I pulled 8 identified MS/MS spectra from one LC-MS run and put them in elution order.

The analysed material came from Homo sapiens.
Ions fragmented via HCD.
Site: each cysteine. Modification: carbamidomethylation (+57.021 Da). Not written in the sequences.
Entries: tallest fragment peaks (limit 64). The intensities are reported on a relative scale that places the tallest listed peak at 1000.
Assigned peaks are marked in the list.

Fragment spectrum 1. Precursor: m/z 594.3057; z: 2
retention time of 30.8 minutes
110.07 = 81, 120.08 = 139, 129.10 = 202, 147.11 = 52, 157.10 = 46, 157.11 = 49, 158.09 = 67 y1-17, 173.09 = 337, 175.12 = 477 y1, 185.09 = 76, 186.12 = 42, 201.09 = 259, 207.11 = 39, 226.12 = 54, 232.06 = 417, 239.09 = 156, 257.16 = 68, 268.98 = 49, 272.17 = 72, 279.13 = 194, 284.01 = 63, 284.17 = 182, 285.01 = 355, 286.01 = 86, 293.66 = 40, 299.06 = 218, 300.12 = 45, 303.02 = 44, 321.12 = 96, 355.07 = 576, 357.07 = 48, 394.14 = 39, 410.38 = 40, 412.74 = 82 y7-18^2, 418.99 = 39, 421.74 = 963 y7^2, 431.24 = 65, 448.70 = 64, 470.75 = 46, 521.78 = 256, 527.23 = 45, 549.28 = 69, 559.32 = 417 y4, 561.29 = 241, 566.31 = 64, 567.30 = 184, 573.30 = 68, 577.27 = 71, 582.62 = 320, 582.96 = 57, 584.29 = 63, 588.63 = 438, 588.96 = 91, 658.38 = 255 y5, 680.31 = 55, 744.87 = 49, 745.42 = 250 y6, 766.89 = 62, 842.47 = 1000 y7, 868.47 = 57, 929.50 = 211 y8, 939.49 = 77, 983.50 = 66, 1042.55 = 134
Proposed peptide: [Acetyl]-ESSPSVQKQR
Certainty: fairly confident, 90%
Cleavages seen: 6 of 9
Measured neutral mass: 1186.597 Da

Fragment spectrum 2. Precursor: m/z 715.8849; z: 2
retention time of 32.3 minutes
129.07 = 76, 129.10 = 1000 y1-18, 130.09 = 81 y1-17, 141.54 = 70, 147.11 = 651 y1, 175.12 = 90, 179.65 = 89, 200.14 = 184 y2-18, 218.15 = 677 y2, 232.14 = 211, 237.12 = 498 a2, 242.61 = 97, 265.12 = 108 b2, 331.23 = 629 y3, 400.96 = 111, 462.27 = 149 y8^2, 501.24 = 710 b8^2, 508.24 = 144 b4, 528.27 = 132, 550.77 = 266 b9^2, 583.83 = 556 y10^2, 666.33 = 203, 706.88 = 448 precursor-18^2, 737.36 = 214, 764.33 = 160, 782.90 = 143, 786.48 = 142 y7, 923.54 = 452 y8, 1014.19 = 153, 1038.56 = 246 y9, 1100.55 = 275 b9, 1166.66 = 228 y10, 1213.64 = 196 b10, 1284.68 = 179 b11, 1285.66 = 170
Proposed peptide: TYKDHENIVIAK
Certainty: confident, 99%
Cleavages seen: 8 of 11
Measured neutral mass: 1429.755 Da

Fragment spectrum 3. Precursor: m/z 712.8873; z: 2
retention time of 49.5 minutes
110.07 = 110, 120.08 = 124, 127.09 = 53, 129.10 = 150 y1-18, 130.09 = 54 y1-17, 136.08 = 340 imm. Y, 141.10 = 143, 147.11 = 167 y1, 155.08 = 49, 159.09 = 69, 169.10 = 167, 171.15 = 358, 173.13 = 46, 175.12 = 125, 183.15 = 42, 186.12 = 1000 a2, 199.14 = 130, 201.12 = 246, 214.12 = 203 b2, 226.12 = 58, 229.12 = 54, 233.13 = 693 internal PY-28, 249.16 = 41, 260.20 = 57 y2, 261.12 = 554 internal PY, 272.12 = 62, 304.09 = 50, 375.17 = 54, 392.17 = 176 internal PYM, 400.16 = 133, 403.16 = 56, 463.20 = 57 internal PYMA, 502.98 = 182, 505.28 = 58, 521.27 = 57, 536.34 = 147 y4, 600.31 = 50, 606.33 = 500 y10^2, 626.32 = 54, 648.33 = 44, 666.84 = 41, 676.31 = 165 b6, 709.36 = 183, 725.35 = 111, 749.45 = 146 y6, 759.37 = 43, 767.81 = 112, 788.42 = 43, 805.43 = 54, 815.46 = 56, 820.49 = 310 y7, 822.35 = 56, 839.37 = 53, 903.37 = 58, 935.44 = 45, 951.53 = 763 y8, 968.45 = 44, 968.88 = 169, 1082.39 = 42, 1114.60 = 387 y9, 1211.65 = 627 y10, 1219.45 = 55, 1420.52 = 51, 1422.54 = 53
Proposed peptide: NVPYMANVYLIK
Certainty: confident, 99%
Cleavages seen: 8 of 11
Measured neutral mass: 1423.760 Da

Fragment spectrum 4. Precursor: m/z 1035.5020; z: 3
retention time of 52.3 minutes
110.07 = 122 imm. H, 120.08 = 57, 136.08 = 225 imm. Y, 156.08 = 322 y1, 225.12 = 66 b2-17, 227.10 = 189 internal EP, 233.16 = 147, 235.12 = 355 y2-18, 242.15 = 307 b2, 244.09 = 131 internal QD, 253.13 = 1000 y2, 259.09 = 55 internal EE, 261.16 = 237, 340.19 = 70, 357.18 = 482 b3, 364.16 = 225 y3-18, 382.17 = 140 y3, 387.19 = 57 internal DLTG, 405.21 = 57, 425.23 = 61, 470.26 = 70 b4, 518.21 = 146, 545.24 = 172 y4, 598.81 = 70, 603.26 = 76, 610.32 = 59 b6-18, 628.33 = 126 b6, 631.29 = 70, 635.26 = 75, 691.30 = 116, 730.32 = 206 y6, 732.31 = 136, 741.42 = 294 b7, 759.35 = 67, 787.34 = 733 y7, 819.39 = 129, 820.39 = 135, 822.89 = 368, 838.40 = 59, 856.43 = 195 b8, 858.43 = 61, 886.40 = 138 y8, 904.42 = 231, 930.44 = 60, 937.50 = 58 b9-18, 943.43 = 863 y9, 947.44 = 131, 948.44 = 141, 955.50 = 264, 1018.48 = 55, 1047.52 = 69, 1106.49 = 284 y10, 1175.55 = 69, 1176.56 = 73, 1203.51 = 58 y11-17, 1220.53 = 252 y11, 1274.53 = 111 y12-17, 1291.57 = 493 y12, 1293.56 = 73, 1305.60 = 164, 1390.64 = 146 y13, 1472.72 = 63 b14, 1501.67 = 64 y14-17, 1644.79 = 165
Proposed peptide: IQDLTGLDVSTAEELQVANYGVGGQYEPH at M+1
Certainty: fairly confident, 90%
Cleavages seen: 19 of 28
Measured neutral mass: 3103.484 Da (M+1 peak)

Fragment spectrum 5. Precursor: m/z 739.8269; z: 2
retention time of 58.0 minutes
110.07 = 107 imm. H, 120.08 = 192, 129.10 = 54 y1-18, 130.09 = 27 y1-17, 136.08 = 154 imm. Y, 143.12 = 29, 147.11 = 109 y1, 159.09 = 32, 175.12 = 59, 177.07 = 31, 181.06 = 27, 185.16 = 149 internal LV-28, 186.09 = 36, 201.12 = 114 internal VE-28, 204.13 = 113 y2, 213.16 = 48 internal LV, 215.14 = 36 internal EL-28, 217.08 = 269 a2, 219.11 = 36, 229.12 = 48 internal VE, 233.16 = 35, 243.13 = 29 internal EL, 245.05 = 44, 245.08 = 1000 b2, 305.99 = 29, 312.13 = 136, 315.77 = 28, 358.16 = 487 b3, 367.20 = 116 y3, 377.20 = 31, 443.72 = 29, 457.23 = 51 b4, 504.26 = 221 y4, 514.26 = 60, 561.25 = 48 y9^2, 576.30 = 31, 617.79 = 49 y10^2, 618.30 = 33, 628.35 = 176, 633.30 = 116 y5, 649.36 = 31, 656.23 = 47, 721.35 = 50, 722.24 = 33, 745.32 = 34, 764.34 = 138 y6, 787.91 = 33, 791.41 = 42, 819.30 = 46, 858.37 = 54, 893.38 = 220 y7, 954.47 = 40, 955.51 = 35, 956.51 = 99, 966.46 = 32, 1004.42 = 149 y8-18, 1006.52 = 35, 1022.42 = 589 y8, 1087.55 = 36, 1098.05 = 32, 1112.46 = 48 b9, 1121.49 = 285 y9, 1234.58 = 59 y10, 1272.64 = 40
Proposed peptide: DELVEEMEHYGK
Certainty: confident, 99%
Cleavages seen: 10 of 11
Measured neutral mass: 1477.639 Da

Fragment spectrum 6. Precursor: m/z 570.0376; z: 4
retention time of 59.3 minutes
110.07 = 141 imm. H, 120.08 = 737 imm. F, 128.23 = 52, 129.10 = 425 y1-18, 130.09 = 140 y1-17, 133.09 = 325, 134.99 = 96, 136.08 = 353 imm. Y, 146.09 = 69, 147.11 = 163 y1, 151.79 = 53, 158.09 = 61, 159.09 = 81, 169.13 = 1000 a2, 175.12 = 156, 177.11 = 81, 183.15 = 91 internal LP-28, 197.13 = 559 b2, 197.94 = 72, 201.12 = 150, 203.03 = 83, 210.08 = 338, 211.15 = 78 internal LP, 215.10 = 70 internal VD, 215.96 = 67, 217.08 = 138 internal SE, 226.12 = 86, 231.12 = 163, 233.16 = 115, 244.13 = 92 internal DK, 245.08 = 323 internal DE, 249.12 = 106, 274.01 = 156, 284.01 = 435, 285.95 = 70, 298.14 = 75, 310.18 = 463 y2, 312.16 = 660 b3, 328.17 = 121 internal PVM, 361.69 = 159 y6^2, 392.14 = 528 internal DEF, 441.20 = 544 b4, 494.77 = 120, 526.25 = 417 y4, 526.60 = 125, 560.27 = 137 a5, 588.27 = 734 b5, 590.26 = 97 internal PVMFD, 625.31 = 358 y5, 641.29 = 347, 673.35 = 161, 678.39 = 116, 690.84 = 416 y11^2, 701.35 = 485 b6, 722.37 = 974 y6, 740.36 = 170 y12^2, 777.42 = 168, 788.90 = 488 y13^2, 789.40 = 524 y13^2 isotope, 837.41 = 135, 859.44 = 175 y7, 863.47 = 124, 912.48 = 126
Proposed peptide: PVDEFLPVMFDKHPVSEYK
Certainty: confident, 99%
Cleavages seen: 13 of 18
Measured neutral mass: 2276.121 Da

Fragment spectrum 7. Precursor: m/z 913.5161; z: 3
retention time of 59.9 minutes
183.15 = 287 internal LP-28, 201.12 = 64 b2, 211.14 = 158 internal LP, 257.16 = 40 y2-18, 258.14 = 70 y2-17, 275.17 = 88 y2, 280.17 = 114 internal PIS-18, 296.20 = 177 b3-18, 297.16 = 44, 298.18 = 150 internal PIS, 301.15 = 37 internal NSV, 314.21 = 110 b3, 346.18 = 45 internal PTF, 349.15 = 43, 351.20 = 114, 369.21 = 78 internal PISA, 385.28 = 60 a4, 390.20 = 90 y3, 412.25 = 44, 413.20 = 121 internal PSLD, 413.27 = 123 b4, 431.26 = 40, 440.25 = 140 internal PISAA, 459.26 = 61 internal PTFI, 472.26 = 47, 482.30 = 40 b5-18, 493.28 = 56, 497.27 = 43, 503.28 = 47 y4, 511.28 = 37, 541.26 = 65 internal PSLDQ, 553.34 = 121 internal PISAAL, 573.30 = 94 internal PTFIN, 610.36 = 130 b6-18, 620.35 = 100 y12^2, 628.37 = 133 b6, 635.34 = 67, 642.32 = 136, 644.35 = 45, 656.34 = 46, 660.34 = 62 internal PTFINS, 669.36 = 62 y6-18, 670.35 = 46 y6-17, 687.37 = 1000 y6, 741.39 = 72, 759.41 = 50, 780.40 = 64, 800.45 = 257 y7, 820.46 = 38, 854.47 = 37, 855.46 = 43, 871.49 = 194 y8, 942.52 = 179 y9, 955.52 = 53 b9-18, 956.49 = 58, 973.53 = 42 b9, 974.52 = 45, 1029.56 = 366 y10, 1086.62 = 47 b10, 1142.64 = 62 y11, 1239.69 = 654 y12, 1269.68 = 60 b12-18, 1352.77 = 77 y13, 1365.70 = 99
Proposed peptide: LSIVSQPTFINSVLPISAALPSLDQK
Certainty: confident, 99%
Cleavages seen: 17 of 25
Measured neutral mass: 2737.526 Da

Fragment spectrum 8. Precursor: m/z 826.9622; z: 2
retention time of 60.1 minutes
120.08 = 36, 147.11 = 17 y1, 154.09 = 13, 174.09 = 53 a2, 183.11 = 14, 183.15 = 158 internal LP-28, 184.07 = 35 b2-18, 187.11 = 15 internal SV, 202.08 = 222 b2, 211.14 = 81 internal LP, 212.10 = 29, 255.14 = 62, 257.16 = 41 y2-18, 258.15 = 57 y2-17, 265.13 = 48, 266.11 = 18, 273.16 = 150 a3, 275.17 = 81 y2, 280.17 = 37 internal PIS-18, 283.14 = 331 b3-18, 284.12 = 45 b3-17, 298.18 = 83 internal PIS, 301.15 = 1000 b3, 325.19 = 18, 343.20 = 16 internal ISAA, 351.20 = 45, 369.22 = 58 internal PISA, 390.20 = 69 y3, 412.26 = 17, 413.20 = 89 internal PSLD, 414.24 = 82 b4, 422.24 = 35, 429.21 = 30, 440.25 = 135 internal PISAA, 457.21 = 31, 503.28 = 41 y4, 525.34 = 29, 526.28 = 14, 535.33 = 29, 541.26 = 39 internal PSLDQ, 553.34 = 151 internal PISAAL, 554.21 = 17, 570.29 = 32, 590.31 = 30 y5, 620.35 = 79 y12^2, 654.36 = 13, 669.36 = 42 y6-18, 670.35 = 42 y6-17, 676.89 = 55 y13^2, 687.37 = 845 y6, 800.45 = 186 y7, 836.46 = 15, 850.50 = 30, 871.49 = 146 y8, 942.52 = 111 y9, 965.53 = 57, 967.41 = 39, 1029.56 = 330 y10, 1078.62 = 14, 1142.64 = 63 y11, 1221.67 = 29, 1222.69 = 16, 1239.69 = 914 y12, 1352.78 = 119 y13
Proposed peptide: NSVLPISAALPSLDQK
Certainty: confident, 99%
Cleavages seen: 14 of 15
Measured neutral mass: 1651.910 Da